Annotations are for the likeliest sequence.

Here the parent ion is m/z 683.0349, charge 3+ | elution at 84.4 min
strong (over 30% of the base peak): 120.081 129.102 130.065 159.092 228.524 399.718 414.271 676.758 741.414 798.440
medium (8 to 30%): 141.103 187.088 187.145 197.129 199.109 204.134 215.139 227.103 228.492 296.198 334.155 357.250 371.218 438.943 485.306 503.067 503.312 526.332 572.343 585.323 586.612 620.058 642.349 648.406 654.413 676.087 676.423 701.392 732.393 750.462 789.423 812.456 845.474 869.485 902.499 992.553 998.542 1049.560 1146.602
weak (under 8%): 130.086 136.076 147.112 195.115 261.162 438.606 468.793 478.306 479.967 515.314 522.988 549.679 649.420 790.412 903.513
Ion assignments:
204.134	y1
414.271	y3
485.306	y4
572.343	y5
701.392	y6
798.440	y7
399.718	y7^2
869.485	y8
187.088	b3^2
585.323	b5
732.393	b6
845.474	b7
992.553	b8
199.109	internal-PE-28
227.103	internal-PE
261.162	internal-FI
334.155	internal-FW
120.081	F immonium
159.092	W immonium
Best candidate: KEDLVFIFWAPESAPLK[+57.0215]
Estimated confidence: 0.60
Not ruled out: another sequence or form [0.40]

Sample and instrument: The sample was obtained from Homo sapiens. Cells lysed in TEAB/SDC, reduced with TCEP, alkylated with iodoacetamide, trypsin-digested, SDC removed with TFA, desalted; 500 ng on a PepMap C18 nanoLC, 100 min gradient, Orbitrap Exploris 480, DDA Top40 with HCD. Conditions of this sample: strain: A549; material: cells. Digestion enzyme: trypsin. Mass spectrometer: Orbitrap Exploris 480. Fragmentation method: HCD.